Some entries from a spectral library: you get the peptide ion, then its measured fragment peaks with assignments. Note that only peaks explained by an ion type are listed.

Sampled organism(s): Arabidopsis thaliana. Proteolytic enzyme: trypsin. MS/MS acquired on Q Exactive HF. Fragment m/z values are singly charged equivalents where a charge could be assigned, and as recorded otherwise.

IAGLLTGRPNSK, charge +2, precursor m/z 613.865
86.097 21 immonium L/I
129.102 4 y1-H2O
130.087 1 y1-NH3
143.118 3 GL-CO internal
147.113 3 y1
157.134 13 a2
171.113 2 GL internal
185.129 15 b2
234.145 2 y2
242.150 34 b3
284.198 2 GLL internal
327.239 23 a4
355.234 19 b4
440.324 4 a5
445.239 5 y4
468.321 2 b5
493.293 3 y9 2+
604.864 4 parent-H2O 2+
605.350 2 parent-NH3 2+
658.363 14 y6
759.410 40 y7
855.473 2 y8-NH3
872.495 46 y8
985.584 3 y9
1024.593 3 y10-H2O
1042.600 51 y10
1113.634 40 y11
1226.727 100 parent
P(correct): 99%